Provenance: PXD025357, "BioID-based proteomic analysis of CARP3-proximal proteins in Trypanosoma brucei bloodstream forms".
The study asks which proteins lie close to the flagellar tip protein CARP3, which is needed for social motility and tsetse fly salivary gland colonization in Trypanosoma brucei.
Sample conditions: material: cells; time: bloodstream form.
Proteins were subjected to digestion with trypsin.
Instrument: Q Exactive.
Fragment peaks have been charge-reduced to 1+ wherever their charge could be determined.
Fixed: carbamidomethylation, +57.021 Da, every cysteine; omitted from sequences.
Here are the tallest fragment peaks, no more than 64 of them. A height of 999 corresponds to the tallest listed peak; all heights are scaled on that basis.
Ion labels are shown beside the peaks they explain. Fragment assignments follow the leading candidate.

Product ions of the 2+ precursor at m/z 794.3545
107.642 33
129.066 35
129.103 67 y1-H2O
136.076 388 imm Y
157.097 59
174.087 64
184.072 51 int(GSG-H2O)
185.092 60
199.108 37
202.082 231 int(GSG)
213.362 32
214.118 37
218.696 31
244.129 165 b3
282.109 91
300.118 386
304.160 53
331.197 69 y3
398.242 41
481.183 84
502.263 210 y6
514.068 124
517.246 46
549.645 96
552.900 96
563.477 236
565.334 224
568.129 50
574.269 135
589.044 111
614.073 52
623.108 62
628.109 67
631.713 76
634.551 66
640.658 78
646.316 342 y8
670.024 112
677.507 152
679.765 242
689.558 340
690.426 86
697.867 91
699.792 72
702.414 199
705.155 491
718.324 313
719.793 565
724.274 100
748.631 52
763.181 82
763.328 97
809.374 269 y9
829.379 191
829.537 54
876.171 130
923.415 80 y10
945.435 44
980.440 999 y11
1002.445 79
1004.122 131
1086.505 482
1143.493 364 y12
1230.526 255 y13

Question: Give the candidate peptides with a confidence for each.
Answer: SGVNSYGNYGSGGGPSK
Chance of being right: 99%

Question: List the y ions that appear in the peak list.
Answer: y3, y6, y8, y9, y10, y11, y12 and y13.

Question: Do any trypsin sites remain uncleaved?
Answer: It has none.

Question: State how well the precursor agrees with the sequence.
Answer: Error in ppm: -1.0 (calculated m/z 794.3553).